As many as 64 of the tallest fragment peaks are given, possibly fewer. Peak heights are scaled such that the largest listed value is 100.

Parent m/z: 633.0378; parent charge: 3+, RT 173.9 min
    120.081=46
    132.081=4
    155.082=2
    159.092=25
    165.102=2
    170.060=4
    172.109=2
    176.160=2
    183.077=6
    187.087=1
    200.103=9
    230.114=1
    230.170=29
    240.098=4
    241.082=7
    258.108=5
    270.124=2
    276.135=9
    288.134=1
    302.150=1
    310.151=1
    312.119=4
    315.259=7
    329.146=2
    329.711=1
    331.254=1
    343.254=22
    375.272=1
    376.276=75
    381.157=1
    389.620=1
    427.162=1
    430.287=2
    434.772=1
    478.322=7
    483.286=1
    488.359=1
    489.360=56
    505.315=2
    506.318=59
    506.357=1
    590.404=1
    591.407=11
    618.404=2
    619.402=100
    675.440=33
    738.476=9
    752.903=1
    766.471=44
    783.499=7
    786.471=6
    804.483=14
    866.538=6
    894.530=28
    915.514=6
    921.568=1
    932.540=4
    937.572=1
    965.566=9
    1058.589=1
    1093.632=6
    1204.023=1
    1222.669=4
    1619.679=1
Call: [TMT6plex]-LYLFQAQEWLK[TMT6plex] [99%]
Mods: a TMT 6/10/11-plex tag on the N-terminus and a TMT 6/10/11-plex tag on K11; Chemical formula: C87[13C]8H143N17[15N]2O21; Theoretical neutral mass: 1896.0915 Da; Cleavages seen: 10 of 10; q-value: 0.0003; Observed mass: 1896.092 Da; Stretches of unproven order: none
Assignments: 376.276 -> y1 +K[TMT6plex], 489.360 -> y2 +L, 675.440 -> y3 +W, 804.483 -> y4 +E, 932.540 -> y5 +Q, 343.254 -> b1 +[TMT6plex]-L, 506.318 -> b2 +Y, 619.402 -> b3 +L, 766.471 -> b4 +F, 894.530 -> b5 +Q, 965.566 -> b6 +A, 1093.632 -> b7 +Q, 1222.669 -> b8 +E, 329.711 -> y3-17^2, 786.471 -> y4-18, 915.514 -> y5-17, 315.259 -> a1, 478.322 -> a2, 591.407 -> a3, 738.476 -> a4, 866.538 -> a5, 937.572 -> a6, 172.109 -> int(QA-28), 200.103 -> int(QA), 230.114 -> int(QE-28), 240.098 -> int(QE-18), 258.108 -> int(QE), 276.135 -> int(FQ), 329.146 -> int(AQE), 120.081 -> imm. F, 159.092 -> imm. W, 230.170 -> cleaved tag

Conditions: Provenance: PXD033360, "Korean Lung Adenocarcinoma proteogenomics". This sample is of Homo sapiens origin. Protease for the digest: trypsin. Acquired on Q Exactive with HCD.